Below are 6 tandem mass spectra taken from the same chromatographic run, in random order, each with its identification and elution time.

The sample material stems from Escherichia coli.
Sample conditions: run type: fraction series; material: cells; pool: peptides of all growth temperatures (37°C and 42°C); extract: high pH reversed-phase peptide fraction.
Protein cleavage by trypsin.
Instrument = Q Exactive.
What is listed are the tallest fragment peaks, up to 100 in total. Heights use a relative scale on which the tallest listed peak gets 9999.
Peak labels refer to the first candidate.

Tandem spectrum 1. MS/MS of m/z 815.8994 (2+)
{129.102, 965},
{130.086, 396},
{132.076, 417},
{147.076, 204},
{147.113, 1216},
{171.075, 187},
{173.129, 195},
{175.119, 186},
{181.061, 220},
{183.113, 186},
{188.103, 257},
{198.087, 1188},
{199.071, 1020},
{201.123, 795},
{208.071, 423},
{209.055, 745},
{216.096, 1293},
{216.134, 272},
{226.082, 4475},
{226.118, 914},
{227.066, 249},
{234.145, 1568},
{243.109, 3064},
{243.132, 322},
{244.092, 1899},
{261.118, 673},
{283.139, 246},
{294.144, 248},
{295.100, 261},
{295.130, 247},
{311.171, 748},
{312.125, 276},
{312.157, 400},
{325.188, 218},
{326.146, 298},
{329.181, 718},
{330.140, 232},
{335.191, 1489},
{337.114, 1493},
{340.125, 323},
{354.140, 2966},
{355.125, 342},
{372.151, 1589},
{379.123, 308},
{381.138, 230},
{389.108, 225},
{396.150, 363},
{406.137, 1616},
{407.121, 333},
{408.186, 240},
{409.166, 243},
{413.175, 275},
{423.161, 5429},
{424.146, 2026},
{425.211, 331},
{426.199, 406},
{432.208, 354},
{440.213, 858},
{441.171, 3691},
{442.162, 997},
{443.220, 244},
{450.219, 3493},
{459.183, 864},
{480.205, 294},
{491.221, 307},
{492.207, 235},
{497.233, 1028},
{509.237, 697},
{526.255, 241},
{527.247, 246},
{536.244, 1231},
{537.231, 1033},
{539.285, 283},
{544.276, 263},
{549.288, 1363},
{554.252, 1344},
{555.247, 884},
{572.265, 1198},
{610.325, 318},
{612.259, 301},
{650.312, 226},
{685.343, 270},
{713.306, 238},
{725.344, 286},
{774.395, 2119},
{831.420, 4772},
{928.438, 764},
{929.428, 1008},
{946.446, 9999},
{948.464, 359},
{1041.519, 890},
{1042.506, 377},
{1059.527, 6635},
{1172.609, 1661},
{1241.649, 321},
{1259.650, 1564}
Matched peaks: 147.113 (y1 +K), 234.145 (y2 +S), 335.191 (y3 +T), 450.219 (y4 +D), 549.288 (y5 +V), 774.395 (y7 +PQ), 831.420 (y8 +G), 946.446 (y9 +N(+0.98)), 1059.527 (y10 +L), 1172.609 (y11 +L), 1259.650 (y12 +S), 244.092 (b2 +EN), 372.151 (b3 +Q), 459.183 (b4 +S), 572.265 (b5 +L), 685.343 (b6 +L), 129.102 (y1-H2O), 130.086 (y1-NH3), 216.134 (y2-H2O), 432.208 (y4-H2O), 928.438 (y9-H2O), 929.428 (y9-NH3), 1041.519 (y10-H2O), 1042.506 (y10-NH3), 1241.649 (y12-H2O), 226.082 (b2-H2O), 227.066 (b2-NH3), 354.140 (b3-H2O), 355.125 (b3-NH3), 441.171 (b4-H2O), 442.162 (b4-NH3), 554.252 (b5-H2O), 555.247 (b5-NH3), 216.096 (a2), 544.276 (a5), 173.129 (internal SL-CO), 183.113 (internal SL-H2O), 201.123 (internal SL), 226.118 (internal PQ), 243.109 (internal NQ), 283.139 (internal GPQ), 311.171 (internal QSL-H2O), 325.188 (internal PQV), 329.181 (internal QSL), 330.140 (internal NQS), 440.213 (internal PQVD)
Sequence: ENQSLLN(+0.98)GPQVDTSK
Reliability: high, 99%
tR = 34.3 min

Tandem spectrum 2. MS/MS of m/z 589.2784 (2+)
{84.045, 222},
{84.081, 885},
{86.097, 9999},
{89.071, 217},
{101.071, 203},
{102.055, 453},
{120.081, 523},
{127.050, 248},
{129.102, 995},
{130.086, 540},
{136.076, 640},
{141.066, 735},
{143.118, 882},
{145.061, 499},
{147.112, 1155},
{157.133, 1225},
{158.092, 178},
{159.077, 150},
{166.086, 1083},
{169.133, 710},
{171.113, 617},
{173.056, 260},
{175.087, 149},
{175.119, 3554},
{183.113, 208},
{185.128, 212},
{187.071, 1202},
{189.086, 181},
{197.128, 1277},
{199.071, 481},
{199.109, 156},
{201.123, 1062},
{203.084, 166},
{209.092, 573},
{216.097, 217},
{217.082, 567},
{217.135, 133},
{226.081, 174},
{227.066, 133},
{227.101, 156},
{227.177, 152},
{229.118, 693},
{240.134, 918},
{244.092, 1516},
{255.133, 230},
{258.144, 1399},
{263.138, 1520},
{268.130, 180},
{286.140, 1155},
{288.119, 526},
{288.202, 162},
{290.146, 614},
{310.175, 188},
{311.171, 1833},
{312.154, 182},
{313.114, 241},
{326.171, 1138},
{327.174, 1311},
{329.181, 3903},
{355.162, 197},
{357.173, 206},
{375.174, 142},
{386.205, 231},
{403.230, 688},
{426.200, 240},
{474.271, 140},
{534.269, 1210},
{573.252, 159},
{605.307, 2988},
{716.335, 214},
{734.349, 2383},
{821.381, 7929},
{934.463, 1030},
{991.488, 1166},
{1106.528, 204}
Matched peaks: 175.119 (y1 +R), 290.146 (y2 +D), 403.230 (y3 +L), 534.269 (y4 +M), 605.307 (y5 +A), 734.349 (y6 +E), 821.381 (y7 +S), 934.463 (y8 +L), 991.488 (y9 +G), 1106.528 (y10 +N(+0.98)), 187.071 (b2 +AN(+0.98)), 244.092 (b3 +G), 357.173 (b4 +L), 573.252 (b6 +SE), 158.092 (y1-NH3), 386.205 (y3-NH3), 716.335 (y6-H2O), 226.081 (b3-H2O), 227.066 (b3-NH3), 426.200 (b5-H2O), 159.077 (a2), 216.097 (a3), 329.181 (a4), 143.118 (internal GL-CO), 145.061 (internal N(+0.98)G-CO), 171.113 (internal GL), 173.056 (internal N(+0.98)G), 183.113 (internal LS-H2O), 189.086 (internal SE-CO), 199.071 (internal SE-H2O), 201.123 (internal LS), 203.084 (internal AM), 217.082 (internal SE), 229.118 (internal LD), 240.134 (internal GLS-H2O), 258.144 (internal GLS), 286.140 (internal N(+0.98)GL), 288.119 (internal SEA), 84.045 (imm(E-H2O)), 86.097 (imm(L/I)), 102.055 (imm(E))
Sequence: AN(+0.98)GLSEAMLDR
Reliability: high, 98%
tR = 41.1 min

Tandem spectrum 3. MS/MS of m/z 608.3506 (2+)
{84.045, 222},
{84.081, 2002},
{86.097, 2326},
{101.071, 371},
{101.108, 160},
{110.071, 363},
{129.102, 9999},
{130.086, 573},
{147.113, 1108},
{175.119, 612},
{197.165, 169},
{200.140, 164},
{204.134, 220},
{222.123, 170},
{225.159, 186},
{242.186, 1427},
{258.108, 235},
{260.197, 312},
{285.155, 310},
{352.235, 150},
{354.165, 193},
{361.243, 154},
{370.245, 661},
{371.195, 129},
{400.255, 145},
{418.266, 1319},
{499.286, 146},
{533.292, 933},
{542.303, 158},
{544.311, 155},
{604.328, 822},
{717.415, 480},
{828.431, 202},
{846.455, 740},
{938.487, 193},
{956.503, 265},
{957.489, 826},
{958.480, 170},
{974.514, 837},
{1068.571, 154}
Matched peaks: 147.113 (y1 +K), 260.197 (y2 +L), 361.243 (y3 +T), 418.266 (y4 +G), 533.292 (y5 +N(+0.98)), 604.328 (y6 +A), 717.415 (y7 +L), 846.455 (y8 +E), 974.514 (y9 +Q), 242.186 (b2 +LK), 370.245 (b3 +Q), 499.286 (b4 +E), 956.503 (b9), 129.102 (y1-H2O), 130.086 (y1-NH3), 400.255 (y4-H2O), 957.489 (y9-NH3), 225.159 (b2-NH3), 352.235 (b3-H2O), 938.487 (b9-H2O), 258.108 (internal QE), 371.195 (internal QEL), 84.045 (imm(E-H2O)), 84.081 (imm(K-NH3)), 86.097 (imm(L/I)), 101.071 (imm(Q)), 101.108 (imm(K))
Sequence: LKQELAN(+0.98)GTLK
Reliability: high, 99%
tR = 21.9 min

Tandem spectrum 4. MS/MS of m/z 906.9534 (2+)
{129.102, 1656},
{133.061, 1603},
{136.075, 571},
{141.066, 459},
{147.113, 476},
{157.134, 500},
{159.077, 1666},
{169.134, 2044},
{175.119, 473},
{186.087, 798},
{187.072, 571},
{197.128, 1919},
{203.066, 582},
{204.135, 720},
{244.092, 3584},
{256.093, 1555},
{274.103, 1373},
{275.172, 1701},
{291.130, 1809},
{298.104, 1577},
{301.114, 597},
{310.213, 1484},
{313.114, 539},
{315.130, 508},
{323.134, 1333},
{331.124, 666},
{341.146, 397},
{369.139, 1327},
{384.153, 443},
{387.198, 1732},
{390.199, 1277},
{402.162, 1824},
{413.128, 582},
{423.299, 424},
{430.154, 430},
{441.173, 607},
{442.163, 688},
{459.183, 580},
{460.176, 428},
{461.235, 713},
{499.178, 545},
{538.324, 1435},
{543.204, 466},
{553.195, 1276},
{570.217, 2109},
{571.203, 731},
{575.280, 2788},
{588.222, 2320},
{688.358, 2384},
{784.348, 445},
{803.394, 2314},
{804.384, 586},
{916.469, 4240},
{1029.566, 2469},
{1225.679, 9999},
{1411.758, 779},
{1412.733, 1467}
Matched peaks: 147.113 (y1 +K), 204.135 (y2 +G), 275.172 (y3 +A), 390.199 (y4 +D), 461.235 (y5 +A), 575.280 (y6 +N), 688.358 (y7 +I), 803.394 (y8 +D), 916.469 (y9 +L), 1029.566 (y10 +I), 1225.679 (y12 +PV), 1411.758 (y14 +GE), 159.077 (b2 +AS), 274.103 (b3 +N(+0.98)), 402.162 (b4 +Q), 459.183 (b5 +G), 588.222 (b6 +E), 784.348 (b8 +PV), 129.102 (y1-H2O), 141.066 (b2-H2O), 256.093 (b3-H2O), 384.153 (b4-H2O), 441.173 (b5-H2O), 442.163 (b5-NH3), 570.217 (b6-H2O), 571.203 (b6-NH3), 169.134 (internal PV-CO), 186.087 (internal QG), 187.072 (internal GE), 197.128 (internal PV), 203.066 (internal SN(+0.98)), 244.092 (internal N(+0.98)Q), 301.114 (internal N(+0.98)QG), 310.213 (internal PVI), 313.114 (internal SN(+0.98)Q-H2O), 315.130 (internal QGE), 331.124 (internal SN(+0.98)Q), 423.299 (internal PVIL), 430.154 (internal N(+0.98)QGE), 538.324 (internal PVILD)
Sequence: ASN(+0.98)QGEPVILDINADAGK
Reliability: high, 99%
tR = 54.5 min

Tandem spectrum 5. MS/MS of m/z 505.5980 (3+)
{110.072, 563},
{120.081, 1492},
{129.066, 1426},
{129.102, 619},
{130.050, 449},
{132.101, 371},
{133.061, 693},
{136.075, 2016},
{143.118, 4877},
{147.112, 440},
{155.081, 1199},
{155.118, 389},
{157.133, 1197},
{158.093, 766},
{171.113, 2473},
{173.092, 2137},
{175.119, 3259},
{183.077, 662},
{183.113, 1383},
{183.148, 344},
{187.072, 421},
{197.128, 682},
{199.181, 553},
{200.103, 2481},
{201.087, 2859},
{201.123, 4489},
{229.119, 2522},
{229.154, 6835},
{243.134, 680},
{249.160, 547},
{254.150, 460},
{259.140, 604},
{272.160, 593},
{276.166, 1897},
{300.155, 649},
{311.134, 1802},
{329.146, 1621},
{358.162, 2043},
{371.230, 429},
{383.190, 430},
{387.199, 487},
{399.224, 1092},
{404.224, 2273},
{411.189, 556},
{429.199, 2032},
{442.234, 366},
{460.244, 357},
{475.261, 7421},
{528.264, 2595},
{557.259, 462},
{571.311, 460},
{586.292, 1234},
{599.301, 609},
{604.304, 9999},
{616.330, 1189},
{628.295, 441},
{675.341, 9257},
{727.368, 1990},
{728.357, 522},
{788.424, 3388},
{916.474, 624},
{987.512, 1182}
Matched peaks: 175.119 (y1 +R), 276.166 (y2 +T), 404.224 (y3 +Q), 475.261 (y4 +A), 604.304 (y5 +E), 675.341 (y6 +A), 788.424 (y7 +L), 916.474 (y8 +Q), 987.512 (y9 +A), 171.113 (b2 +VA), 399.224 (b4 +N(+0.98)L), 528.264 (b5 +E), 599.301 (b6 +A), 727.368 (b7 +Q), 158.093 (y1-NH3), 259.140 (y2-NH3), 387.199 (y3-NH3), 586.292 (y5-H2O), 143.118 (a2), 371.230 (a4), 571.311 (a6), 173.092 (internal EA-CO), 183.077 (internal EA-H2O), 187.072 (internal AN(+0.98)), 200.103 (internal AQ), 201.087 (internal EA), 201.123 (internal N(+0.98)L-CO), 229.119 (internal N(+0.98)L), 243.134 (internal LE), 300.155 (internal AN(+0.98)L), 311.134 (internal EAQ-H2O), 329.146 (internal EAQ), 358.162 (internal N(+0.98)LE), 429.199 (internal AN(+0.98)LE)
Sequence: VAN(+0.98)LEAQLAEAQTR
Reliability: high, 98%
tR = 47.9 min

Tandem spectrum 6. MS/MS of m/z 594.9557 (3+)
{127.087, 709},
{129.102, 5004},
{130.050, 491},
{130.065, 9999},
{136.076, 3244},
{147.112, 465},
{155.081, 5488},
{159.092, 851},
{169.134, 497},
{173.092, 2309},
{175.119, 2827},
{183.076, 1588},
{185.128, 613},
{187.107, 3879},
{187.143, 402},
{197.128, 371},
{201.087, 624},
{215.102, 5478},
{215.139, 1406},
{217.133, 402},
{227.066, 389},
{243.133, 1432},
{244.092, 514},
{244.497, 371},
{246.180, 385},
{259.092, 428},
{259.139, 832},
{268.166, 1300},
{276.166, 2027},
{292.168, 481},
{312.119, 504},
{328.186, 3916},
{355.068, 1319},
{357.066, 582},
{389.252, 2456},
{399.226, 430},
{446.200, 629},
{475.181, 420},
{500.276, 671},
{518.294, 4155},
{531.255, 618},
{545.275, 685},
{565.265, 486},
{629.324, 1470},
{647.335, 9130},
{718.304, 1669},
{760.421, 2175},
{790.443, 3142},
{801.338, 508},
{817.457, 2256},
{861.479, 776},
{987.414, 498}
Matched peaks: 175.119 (y1 +R), 276.166 (y2 +T), 389.252 (y3 +I), 518.294 (y4 +Q(+0.98)), 647.335 (y5 +E), 760.421 (y6 +I), 201.087 (b2 +EA), 259.139 (y2-NH3), 629.324 (y5-H2O), 183.076 (b2-H2O), 312.119 (b3-H2O), 475.181 (b4-H2O), 718.304 (b6-H2O), 173.092 (a2), 187.143 (internal TI-CO), 197.128 (internal TI-H2O), 215.139 (internal TI), 243.133 (internal IE), 259.092 (internal EQ(+0.98)), 292.168 (internal YK), 531.255 (internal KDWT), 136.076 (imm(Y)), 159.092 (imm(W))
Sequence: EAEYKDWTIEQ(+0.98)ITR
Reliability: high, 99%
tR = 52.8 min